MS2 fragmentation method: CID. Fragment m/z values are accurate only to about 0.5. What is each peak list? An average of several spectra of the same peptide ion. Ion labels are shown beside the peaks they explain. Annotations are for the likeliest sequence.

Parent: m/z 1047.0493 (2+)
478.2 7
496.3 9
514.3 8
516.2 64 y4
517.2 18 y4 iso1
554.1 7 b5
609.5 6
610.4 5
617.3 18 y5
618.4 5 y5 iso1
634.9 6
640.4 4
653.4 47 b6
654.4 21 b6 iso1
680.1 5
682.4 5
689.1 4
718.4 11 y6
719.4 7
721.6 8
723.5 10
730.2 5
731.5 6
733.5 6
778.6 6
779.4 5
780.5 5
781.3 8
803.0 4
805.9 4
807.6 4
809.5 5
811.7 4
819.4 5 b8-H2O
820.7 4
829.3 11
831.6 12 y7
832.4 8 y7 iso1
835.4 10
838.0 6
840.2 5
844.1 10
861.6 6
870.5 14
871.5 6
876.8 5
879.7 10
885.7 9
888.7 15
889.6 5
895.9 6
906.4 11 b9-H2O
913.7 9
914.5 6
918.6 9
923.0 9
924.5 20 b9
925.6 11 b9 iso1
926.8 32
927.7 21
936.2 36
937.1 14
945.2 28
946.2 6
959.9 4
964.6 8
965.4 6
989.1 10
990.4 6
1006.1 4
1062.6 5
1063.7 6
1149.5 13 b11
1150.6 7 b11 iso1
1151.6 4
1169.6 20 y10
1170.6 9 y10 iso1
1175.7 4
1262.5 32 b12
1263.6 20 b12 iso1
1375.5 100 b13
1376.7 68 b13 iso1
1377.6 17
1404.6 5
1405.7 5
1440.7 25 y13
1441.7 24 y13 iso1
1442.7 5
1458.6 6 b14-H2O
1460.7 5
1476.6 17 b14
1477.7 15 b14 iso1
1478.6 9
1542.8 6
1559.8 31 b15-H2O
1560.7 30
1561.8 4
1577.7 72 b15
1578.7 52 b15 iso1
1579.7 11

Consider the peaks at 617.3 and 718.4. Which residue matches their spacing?
The match is threonine (T): gap 101.1, residue mass 101.0.

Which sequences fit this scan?
SSELHVPSSPQLITTPTLW - almost certain, 99%

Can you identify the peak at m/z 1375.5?
The peak at m/z 1375.5 comes from b13, that is, the first 13 residues (SSELHVPSSPQLI), charge 1+.